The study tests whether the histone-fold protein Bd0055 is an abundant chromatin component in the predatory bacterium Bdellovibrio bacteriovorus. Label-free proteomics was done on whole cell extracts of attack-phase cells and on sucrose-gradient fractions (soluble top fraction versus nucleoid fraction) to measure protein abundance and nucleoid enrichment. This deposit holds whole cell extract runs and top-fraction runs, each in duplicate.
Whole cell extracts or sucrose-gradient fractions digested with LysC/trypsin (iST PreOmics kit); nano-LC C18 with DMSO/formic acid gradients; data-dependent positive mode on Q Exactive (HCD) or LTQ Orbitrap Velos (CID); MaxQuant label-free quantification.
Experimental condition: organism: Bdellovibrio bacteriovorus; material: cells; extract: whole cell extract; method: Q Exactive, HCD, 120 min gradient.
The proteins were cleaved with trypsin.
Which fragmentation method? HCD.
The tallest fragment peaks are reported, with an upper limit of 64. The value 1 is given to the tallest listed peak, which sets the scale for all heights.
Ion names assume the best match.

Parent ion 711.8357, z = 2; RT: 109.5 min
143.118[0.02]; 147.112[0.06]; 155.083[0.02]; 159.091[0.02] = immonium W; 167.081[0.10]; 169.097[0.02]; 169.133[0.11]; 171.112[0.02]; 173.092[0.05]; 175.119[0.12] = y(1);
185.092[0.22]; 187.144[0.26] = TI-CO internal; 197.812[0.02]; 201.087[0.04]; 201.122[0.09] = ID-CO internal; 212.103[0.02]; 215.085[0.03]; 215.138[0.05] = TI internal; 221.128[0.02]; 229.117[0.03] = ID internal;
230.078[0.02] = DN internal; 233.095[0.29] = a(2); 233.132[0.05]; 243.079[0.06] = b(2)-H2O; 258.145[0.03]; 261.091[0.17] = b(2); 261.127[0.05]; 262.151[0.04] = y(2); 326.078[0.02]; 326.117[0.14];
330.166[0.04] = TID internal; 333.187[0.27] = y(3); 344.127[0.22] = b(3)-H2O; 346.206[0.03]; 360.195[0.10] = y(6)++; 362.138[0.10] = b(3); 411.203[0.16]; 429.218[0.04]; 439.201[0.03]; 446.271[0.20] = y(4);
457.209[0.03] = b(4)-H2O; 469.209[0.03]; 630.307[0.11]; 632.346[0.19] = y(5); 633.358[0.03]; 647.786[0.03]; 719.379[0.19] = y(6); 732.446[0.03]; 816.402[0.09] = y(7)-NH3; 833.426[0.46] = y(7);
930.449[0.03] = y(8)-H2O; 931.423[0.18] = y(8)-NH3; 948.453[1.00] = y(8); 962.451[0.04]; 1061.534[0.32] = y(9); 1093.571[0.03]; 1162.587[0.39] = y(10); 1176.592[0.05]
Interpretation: EMTIDNSWIASR (prob. 0.99)
Mods: none; Elemental formula: C60H95N17O21S; Error: -2.9 ppm; Share of listed intensity explained: 75%; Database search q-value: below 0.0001; Protein match: Dihydroorotase (pyrC, Q6MJT0); Protein positions: 393-404; Neutral mass: 1421.657 Da